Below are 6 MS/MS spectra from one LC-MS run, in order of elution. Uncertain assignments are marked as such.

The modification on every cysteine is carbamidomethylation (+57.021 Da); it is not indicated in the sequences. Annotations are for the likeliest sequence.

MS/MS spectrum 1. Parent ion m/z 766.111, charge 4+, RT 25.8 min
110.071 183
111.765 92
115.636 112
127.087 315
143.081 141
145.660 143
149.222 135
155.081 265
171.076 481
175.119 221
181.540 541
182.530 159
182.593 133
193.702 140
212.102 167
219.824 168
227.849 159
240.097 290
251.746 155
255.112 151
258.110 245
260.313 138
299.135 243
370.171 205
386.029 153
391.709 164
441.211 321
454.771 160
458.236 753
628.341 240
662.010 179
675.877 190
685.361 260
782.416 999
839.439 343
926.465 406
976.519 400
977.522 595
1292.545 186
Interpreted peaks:
| m/z | ion |
|---|---|
| 175.119 | y1 +R |
| 458.236 | y4 +PGE |
| 628.341 | y6 +GL |
| 685.361 | y7 +G |
| 782.416 | y8 +P |
| 391.709 | y8(2+) |
| 839.439 | y9 +G |
| 926.465 | y10 +S |
| 155.081 | b2 +GP |
| 299.135 | b4 +SG |
| 370.171 | b5 +A |
| 441.211 | y4-NH3 |
| 127.087 | a2 |
| 143.081 | internal P[+15.9949]G-CO |
| 171.076 | internal P[+15.9949]G |
| 212.102 | internal GPG |
| 240.097 | internal GEA-H2O |
| 258.110 | internal GEA |
Suggested sequence: GPSGAP[+15.9949]GP[+15.9949]DGNKGEAGAVGAP[+15.9949]GSAGASGPGGLPGER
P(correct): 0.25

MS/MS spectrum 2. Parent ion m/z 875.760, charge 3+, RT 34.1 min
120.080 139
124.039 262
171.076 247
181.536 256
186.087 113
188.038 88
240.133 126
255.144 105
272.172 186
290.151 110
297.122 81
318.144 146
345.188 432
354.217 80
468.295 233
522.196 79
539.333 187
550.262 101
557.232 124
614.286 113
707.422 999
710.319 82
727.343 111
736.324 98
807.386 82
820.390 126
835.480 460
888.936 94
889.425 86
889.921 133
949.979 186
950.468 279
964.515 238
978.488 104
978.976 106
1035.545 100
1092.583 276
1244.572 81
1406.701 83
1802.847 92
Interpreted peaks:
| m/z | ion |
|---|---|
| 272.172 | y2 +PR |
| 468.295 | y4 +PV |
| 539.333 | y5 +A |
| 707.422 | y7 +PA |
| 354.217 | y7(2+) |
| 835.480 | y9 +GA |
| 964.515 | y10 +E |
| 1035.545 | y11 +A |
| 1092.583 | y12 +G |
| 1406.701 | y15 +GEQ |
| 949.979 | y20(2+) |
| 978.488 | y21(2+) +G |
| 557.232 | b6 |
| 727.343 | b8 +IG |
| 255.144 | y2-NH3 |
| 710.319 | b8-NH3 |
| 171.076 | internal P[+15.9949]G |
| 186.087 | internal GQ |
| 240.133 | internal APA |
| 550.262 | internal PP[+15.9949]GPQG |
Suggested sequence: DGQQGAIGPP[+15.9949]GPQGEQGAEGAPAAPVPR
P(correct): 0.35

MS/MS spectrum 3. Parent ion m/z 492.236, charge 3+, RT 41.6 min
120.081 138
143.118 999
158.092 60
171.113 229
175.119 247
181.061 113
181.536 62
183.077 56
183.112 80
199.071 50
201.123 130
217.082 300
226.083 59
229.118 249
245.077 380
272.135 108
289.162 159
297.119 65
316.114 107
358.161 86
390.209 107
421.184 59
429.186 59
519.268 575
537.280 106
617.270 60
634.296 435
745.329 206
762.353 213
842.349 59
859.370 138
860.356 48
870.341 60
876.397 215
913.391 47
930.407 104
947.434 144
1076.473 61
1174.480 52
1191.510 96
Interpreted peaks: nothing assigned
Suggested sequence: no peptide assigned

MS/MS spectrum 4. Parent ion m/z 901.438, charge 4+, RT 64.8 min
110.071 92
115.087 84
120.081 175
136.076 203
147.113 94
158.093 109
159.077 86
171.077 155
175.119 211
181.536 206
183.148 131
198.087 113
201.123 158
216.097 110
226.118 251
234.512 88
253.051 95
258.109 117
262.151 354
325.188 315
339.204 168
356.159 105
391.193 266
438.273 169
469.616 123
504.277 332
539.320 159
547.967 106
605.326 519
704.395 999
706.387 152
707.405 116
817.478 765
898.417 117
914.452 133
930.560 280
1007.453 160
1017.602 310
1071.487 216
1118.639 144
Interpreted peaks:
| m/z | ion |
|---|---|
| 175.119 | y1 +R |
| 262.151 | y2 +S |
| 391.193 | y3 +E |
| 504.277 | y4 +I |
| 605.326 | y5 +T |
| 704.395 | y6 +V |
| 817.478 | y7 +I |
| 930.560 | y8 +L |
| 1017.602 | y9 +S |
| 1118.639 | y10 +T |
| 339.204 | b3 +IPQ |
| 438.273 | b4 +V |
| 539.320 | b5 +T |
| 707.405 | b7 +PA |
| 158.093 | y1-NH3 |
| 183.148 | a2 |
| 198.087 | internal SQ-H2O |
| 201.123 | internal VT |
| 216.097 | internal SQ |
| 226.118 | internal PQ |
| 258.109 | internal QE |
| 325.188 | internal PQV |
| 110.071 | immonium H |
| 136.076 | immonium Y |
Suggested sequence: IPQVTPADSGEYVCHVSN[+0.9840]GAGSQETSLIVTIESR
P(correct): 0.85

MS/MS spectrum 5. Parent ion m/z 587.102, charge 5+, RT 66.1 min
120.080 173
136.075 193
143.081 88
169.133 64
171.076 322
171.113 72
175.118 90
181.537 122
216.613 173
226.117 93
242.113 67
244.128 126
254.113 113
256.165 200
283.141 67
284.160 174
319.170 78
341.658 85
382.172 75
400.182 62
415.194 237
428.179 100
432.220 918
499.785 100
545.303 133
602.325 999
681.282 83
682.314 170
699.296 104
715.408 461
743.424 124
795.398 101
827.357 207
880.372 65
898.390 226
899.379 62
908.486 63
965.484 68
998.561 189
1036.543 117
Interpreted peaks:
| m/z | ion |
|---|---|
| 175.118 | y1 +R |
| 319.170 | y3 +GS |
| 432.220 | y4 +P[+15.9949] |
| 216.613 | y4(2+) |
| 545.303 | y5 +L |
| 602.325 | y6 +G |
| 715.408 | y7 +L |
| 998.561 | y10 +P[+15.9949]GI |
| 499.785 | y10(2+) |
| 242.113 | b3 +GPS |
| 428.179 | b5 +GE |
| 699.296 | b8 +P[+15.9949]GT |
| 827.357 | b10 +AG |
| 898.390 | b11 +A |
| 415.194 | y4-NH3 |
| 681.282 | b8-H2O |
| 880.372 | b11-H2O |
| 400.182 | a5 |
| 143.081 | internal P[+15.9949]G-CO |
| 171.076 | internal P[+15.9949]G |
| 171.113 | internal GL |
| 226.117 | internal PQ |
| 283.141 | internal GPQ |
| 284.160 | internal P[+15.9949]GI |
Suggested sequence: GPSGEP[+15.9949]GTAGAP[+15.9949]GTAGPQGLLGAP[+15.9949]GILGLP[+15.9949]GSR
P(correct): 0.35

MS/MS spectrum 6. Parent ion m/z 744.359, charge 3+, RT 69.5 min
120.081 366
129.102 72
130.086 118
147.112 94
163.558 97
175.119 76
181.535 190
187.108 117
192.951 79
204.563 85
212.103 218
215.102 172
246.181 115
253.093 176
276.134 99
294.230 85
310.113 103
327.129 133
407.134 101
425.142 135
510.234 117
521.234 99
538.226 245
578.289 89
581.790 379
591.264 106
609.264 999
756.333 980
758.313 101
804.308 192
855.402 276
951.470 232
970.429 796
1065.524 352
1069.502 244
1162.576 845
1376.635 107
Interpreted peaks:
| m/z | ion |
|---|---|
| 147.112 | y1 +K |
| 246.181 | y2 +V |
| 951.470 | y8 |
| 1065.524 | y9 +N |
| 1162.576 | y10 +P |
| 581.790 | y10(2+) |
| 253.093 | b2 +DH |
| 310.113 | b3 +G |
| 425.142 | b4 +D |
| 538.226 | b5 +L |
| 609.264 | b6 +A |
| 756.333 | b7 +F |
| 855.402 | b8 +V |
| 970.429 | b9 +D |
| 1069.502 | b10 +V |
| 129.102 | y1-H2O |
| 130.086 | y1-NH3 |
| 407.134 | b4-H2O |
| 510.234 | a5 |
| 187.108 | internal VD-CO |
| 212.103 | internal PN |
| 215.102 | internal VD |
| 276.134 | internal FQ |
| 327.129 | internal PND |
| 120.081 | immonium F |
Suggested sequence: DHGDLAFVDVPNDS[+27.9949]SFQIVK
P(correct): 0.45
Next best: DHGDLAFVDVPNDSS[+27.9949]FQIVK (0.45)
Positional isomers that this scan does not fully resolve.

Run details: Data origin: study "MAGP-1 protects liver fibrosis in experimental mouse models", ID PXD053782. The biological material was derived from Mus musculus. The study asks how loss of the microfibril protein MFAP-2 affects the extracellular matrix in fibrotic mouse liver. Livers from Mfap2 knockout mice and wild-type littermates, both given carbon tetrachloride (CCl4) for 8 weeks, were decellularized, and the insoluble matrisome of the scaffolds was compared by label-free proteomics. Conditions of this sample: material: liver extracellular matrix scaffold; genotype: wild type (Mfap2+/+ littermate); treatment: carbon tetrachloride (CCl4) injection; time: 8 weeks of CCl4; extract: decellularized insoluble matrix, in-solution digest. The proteins had been digested by trypsin. Instrument: LTQ Orbitrap Elite, HCD.